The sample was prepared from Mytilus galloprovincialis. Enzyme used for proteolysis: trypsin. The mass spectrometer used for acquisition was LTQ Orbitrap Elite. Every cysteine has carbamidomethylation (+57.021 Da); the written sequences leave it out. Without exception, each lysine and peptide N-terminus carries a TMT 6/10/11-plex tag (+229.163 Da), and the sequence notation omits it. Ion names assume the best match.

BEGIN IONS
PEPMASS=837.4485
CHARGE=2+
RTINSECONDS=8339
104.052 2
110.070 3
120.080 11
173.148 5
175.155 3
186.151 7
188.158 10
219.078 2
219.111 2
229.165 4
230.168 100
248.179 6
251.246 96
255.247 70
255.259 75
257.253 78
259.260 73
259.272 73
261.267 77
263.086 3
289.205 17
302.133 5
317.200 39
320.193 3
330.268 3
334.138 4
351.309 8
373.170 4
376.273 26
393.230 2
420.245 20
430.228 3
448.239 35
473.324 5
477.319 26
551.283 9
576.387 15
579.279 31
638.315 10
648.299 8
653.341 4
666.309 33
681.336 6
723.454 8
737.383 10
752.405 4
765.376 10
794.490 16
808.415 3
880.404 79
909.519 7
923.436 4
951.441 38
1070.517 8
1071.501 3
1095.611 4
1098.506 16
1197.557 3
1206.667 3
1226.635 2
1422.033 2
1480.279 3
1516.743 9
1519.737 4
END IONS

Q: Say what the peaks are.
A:
376.273 → y1+ +K
477.319 → y2+ +T
576.387 → y3+ +V
723.454 → y4+ +F
794.490 → y5+ +A
909.519 → y6+ +D
1095.611 → y8+ +SV
317.200 → b1+ +S
448.239 → b2+ +M
579.279 → b3+ +M
666.309 → b4+ +S
765.376 → b5+ +V
880.404 → b6+ +D
951.441 → b7+ +A
1098.506 → b8+ +F
430.228 → b2-H2O+
648.299 → b4-H2O+
289.205 → a1+
420.245 → a2+
551.283 → a3+
638.315 → a4+
737.383 → a5+
1070.517 → a8+
302.133 → int(SVD)
334.138 → int(DAF)
373.170 → int(SVDA)
104.052 → imm. M
120.080 → imm. F
230.168 → whole tag

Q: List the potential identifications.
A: SMMSVDAFVTK
Confidence: 99%

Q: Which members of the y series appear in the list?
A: y1, y2, y3, y4, y5, y6 and y8.

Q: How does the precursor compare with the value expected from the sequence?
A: m/z (calc) = 837.4540; error = -6.5 ppm.

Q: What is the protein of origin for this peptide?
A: Vitellinogen open beta-sheet domain-containing protein (MGAL_10B011716, A0A8B6HL13), residues 129 to 139 (not unique: other genes encoding it, 2).